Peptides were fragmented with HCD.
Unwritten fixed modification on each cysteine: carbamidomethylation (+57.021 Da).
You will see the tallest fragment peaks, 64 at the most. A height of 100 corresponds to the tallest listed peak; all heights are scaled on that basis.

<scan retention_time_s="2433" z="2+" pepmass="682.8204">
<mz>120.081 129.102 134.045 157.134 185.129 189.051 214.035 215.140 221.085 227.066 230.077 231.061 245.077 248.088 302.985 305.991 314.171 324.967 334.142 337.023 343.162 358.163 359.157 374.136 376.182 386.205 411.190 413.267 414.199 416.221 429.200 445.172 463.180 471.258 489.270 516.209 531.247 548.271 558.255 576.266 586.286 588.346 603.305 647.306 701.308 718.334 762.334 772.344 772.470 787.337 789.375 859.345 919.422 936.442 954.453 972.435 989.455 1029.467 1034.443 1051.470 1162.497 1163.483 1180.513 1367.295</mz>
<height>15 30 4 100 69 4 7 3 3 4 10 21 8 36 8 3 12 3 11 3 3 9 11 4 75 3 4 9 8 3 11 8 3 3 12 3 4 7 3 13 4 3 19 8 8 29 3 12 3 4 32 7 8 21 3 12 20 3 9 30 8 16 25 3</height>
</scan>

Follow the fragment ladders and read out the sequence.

The 2+ precursor ion, m/z 682.8204, has neutral mass 1363.626 Da.

y series | from C-terminus | start H2O + H+ (19.018):
y1 134.045: +115.027 = D
y2 248.088: +114.043 = N
y3 376.182: +128.094 = K
y4 489.270: +113.088 = L/I
y5 603.305: +114.035 = N
y6 718.334: +115.029 = D
y7 789.375: +71.041 = A
y8 936.442: +147.067 = F
y9 1051.470: +115.028 = D
y10 1180.513: +129.043 = E
Gap from the last y ion to MH+: 184.12 = maybe A + L/I; order not shown

b ions read from the N-terminal end; the starting point is a proton (1.007):
b2 185.129: +184.122 = maybe A + L/I; order not shown
b3 314.171: +129.042 = E
b4 429.200: +115.029 = D
b5 576.266: +147.066 = F
b6 647.306: +71.040 = A
b7 762.334: +115.028 = D
b9 989.455: +227.121 = maybe A + R, or L/I + N, or Q + V; order not shown
Remaining mass between the last b ion and MH+ - H2O: 357.17 = unidentified residues

Combined: (184.122 Da)EDFADNLKND. These steps give only the mass of each gap. Leu and Ile weigh the same, so both are written L.

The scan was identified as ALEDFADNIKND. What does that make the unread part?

The gap of 184.122 is AL, calculated 184.121.
Whole peptide: calculated 1363.626 Da, measured 1363.626.

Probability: 99%
Annotated peaks:
* 120.081 = imm. F
* 134.045 = y1
* 157.134 = a2
* 185.129 = b2
* 227.066 = int(ED-18)
* 230.077 = y2-18
* 231.061 = y2-17
* 245.077 = int(ED)
* 248.088 = y2
* 314.171 = b3
* 334.142 = int(DFA)
* 343.162 = int(DNI)
* 358.163 = int(LED)
* 359.157 = y3-17
* 376.182 = y3
* 411.190 = b4-18
* 414.199 = int(ADNI)
* 429.200 = b4
* 463.180 = int(EDFA)
* 471.258 = y4-18
* 489.270 = y4
* 548.271 = a5
* 558.255 = b5-18
* 576.266 = b5
* 586.286 = y5-17
* 603.305 = y5
* 647.306 = b6
* 701.308 = y6-17
* 718.334 = y6
* 762.334 = b7
* 772.344 = y7-17
* 789.375 = y7
* 859.345 = b8-17
* 919.422 = y8-17
* 936.442 = y8
* 972.435 = b9-17
* 989.455 = b9
* 1034.443 = y9-17
* 1051.470 = y9
* 1162.497 = y10-18
* 1163.483 = y10-17
* 1180.513 = y10